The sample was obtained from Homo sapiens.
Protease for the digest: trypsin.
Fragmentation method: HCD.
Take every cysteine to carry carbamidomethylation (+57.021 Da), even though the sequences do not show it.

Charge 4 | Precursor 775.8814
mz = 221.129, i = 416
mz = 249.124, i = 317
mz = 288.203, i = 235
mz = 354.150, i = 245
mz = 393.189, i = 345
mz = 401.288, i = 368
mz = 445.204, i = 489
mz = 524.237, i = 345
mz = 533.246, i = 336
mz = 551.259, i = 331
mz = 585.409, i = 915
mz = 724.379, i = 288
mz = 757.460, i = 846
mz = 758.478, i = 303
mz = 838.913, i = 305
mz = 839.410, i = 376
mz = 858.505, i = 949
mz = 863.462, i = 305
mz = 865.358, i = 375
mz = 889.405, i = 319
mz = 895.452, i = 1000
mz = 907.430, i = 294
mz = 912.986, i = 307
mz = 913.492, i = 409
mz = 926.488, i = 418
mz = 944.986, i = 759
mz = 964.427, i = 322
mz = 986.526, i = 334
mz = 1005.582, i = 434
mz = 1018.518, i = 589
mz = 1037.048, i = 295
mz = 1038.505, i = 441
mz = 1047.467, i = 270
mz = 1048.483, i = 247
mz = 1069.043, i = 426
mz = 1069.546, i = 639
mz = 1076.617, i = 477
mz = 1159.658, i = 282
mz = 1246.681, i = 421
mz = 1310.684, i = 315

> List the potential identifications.
  ASPGHTPGCVTFVLNDHSM[Oxidation]AFTGDALLIR 99%

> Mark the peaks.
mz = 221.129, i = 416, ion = int TF-CO
mz = 249.124, i = 317, ion = int TF
mz = 288.203, i = 235, ion = y2+
mz = 354.150, i = 245, ion = n/a
mz = 393.189, i = 345, ion = int PGHT
mz = 401.288, i = 368, ion = y3+
mz = 445.204, i = 489, ion = n/a
mz = 524.237, i = 345, ion = b11-H2O++
mz = 533.246, i = 336, ion = b11++
mz = 551.259, i = 331, ion = b6+
mz = 585.409, i = 915, ion = y5+
mz = 724.379, i = 288, ion = y13++
mz = 757.460, i = 846, ion = y7+
mz = 758.478, i = 303, ion = n/a
mz = 838.913, i = 305, ion = y15++
mz = 839.410, i = 376, ion = y15++ iso1
mz = 858.505, i = 949, ion = y8+
mz = 863.462, i = 305, ion = n/a
mz = 865.358, i = 375, ion = b9+
mz = 889.405, i = 319, ion = n/a
mz = 895.452, i = 1000, ion = y16++
mz = 907.430, i = 294, ion = n/a
mz = 912.986, i = 307, ion = y17-CH4SO++
mz = 913.492, i = 409, ion = y17-CH4SO++ iso1
mz = 926.488, i = 418, ion = n/a
mz = 944.986, i = 759, ion = y17++
mz = 964.427, i = 322, ion = b10+
mz = 986.526, i = 334, ion = y18-CH4SO++
mz = 1005.582, i = 434, ion = y9+
mz = 1018.518, i = 589, ion = y18++
mz = 1037.048, i = 295, ion = y19-CH4SO++
mz = 1038.505, i = 441, ion = n/a
mz = 1047.467, i = 270, ion = b11-H2O+
mz = 1048.483, i = 247, ion = b20++
mz = 1069.043, i = 426, ion = y19++
mz = 1069.546, i = 639, ion = y19++ iso1
mz = 1076.617, i = 477, ion = y10+
mz = 1159.658, i = 282, ion = y11-CH4SO+
mz = 1246.681, i = 421, ion = y12-CH4SO+
mz = 1310.684, i = 315, ion = y12+